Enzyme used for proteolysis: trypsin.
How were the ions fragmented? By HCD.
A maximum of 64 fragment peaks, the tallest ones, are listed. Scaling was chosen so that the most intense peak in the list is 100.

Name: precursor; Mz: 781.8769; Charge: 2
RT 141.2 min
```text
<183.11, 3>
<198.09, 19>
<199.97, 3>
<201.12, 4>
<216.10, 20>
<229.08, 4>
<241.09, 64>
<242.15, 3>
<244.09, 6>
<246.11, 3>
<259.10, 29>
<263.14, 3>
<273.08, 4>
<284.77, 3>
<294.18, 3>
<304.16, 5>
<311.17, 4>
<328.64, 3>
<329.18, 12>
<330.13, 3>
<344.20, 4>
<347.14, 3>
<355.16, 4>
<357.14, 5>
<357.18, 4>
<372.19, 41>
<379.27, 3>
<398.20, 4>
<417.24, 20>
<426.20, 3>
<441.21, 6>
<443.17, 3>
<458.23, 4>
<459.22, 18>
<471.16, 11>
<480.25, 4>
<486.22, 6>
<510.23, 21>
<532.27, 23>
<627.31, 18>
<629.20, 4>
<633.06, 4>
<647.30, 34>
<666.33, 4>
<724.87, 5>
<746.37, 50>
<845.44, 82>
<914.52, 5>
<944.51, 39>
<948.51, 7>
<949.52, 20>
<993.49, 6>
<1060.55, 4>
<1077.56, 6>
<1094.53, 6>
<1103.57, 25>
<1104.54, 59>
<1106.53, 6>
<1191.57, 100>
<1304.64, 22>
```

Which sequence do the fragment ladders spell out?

With a charge of 2+, the precursor at m/z 781.8769 amounts to 1561.739 Da as a neutral molecule.

y ions read from the C-terminal end; the starting point is water plus a proton (19.018):
y2 304.16: +285.14 = a gap that fits E + R, or V + W (order open)
y3 417.24: +113.08 = L/I
y4 532.27: +115.03 = D
y5 647.30: +115.03 = D
y6 746.37: +99.07 = V
y7 845.44: +99.07 = V
y8 944.51: +99.07 = V
y9 1104.54: +160.03 = C(+57.02)
y10 1191.57: +87.03 = S
y11 1304.64: +113.07 = L/I
Remainder from the last y ion to MH+: 258.11 = a gap, left open

b ladder (N-terminus first), start = proton (1.007):
b2 259.10: +258.09 = a mass that would fit E + E
b3 372.19: +113.09 = L/I
b4 459.22: +87.03 = S

Result: {258.09}LSC(+57.02)VVVDDL{285.14}, incomplete where a mass is shown. L = Leu or Ile.

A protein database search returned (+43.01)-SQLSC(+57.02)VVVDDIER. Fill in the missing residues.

258.09 = (+43.01)-SQ (calculated 258.096)
285.14 = ER (calculated 285.144)
Whole peptide: calculated 1561.741 Da, measured 1561.739.

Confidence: near certain
Marked peaks: 183.11 is LS-H2O internal, 201.12 is LS internal, 241.09 is b(2)-H2O, 242.15 is QL internal, 259.10 is b(2), 304.16 is y(2), 311.17 is QLS-H2O internal, 329.18 is QLS internal, 330.13 is VDD internal, 344.20 is a(3), 347.14 is SC(+57.02)V internal, 355.16 is b(3)-NH3, 372.19 is b(3), 417.24 is y(3), 441.21 is b(4)-H2O, 459.22 is b(4), 532.27 is y(4), 647.30 is y(5), 746.37 is y(6), 845.44 is y(7), 944.51 is y(8), 1104.54 is y(9), 1191.57 is y(10), 1304.64 is y(11)